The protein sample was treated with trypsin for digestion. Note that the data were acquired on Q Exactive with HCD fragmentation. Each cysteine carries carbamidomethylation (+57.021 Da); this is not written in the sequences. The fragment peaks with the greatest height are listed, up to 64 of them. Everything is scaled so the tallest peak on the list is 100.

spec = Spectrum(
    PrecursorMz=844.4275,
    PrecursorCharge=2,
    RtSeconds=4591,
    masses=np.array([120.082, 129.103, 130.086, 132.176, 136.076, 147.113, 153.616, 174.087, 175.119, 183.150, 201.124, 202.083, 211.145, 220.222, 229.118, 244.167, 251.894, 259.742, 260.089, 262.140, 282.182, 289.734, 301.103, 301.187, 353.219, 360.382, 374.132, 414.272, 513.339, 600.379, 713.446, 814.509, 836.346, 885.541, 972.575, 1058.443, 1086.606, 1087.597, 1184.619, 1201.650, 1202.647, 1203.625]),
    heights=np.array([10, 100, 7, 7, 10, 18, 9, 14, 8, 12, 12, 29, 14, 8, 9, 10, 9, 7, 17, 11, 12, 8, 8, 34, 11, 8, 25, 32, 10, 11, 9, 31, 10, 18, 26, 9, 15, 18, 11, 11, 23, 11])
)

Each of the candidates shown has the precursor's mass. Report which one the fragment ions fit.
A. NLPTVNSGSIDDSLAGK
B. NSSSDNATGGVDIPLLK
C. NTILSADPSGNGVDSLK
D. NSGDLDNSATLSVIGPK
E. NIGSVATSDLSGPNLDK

Answer: D

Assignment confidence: almost certain, 99%
Fragment assignments: y(1)-H2O (129.103), y(3) (301.187), y(4) (414.272), y(8) (814.509), b(2) (202.083), y(10) (972.575), b(4) (374.132), y(9) (885.541), y(1) (147.113), int SGD (260.089), y(11) (1086.606), a(2) (174.087), int LS (201.124), y(12) (1201.650), y(12)-NH3 (1184.619), y(6) (600.379), y(2) (244.167), y(5) (513.339), y(7) (713.446), int DL (229.118), y(1)-NH3 (130.086)